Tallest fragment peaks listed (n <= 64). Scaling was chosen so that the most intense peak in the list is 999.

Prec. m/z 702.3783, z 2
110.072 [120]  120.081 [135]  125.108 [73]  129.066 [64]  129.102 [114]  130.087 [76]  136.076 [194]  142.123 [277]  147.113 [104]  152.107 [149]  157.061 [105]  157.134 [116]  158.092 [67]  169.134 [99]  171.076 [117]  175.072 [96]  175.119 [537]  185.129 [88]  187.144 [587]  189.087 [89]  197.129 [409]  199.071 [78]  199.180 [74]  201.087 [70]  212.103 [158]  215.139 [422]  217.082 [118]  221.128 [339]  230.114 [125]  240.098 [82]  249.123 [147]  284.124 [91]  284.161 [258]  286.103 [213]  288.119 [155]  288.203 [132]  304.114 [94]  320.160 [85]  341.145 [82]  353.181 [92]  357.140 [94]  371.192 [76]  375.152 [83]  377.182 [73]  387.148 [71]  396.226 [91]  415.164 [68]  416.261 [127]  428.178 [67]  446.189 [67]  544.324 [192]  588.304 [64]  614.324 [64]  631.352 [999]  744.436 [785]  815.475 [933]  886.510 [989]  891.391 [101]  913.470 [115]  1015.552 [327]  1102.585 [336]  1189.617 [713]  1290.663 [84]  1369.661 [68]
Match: LTSSEAALSQQLR 0.99
Modified residues: none
Chemical formula: C58H102N18O22
Bonds covered: 12 of 12
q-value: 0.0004
Fragment ions:
int(SS-H2O) 157.061
int(AL-CO) 157.134
y1-NH3 158.092
int(TS-H2O) 171.076
int(SS) 175.072
y1 175.119
int(AL) 185.129
a2 187.144
int(TS) 189.087
b2-H2O 197.129
int(SE-H2O) 199.071
int(EA) 201.087
b2 215.139
int(SE) 217.082
b3-H2O 284.161
int(SSE-H2O) 286.103
int(SEA) 288.119
y2 288.203
int(SSE) 304.114
b4-H2O 371.192
int(SSEA) 375.152
y3 416.261
y4 544.324
y5-NH3 614.324
y5 631.352
y6 744.436
y7 815.475
y8 886.510
y9 1015.552
y10 1102.585
y11 1189.617
y12 1290.663

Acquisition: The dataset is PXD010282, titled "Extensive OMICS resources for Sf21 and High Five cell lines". Species in the dataset: Spodoptera frugiperda and Trichoplusia ni. The sample: strain: Sf21; material: cells; extract: tryptic peptides, high pH reversed-phase prefractionated; method: MaxQuant Andromeda peak list, HCD FTMS. Peptides were produced with trypsin as the protease. These are deconvoluted peaks, so an ion of higher charge, the precursor included, can appear at its 1+ m/z.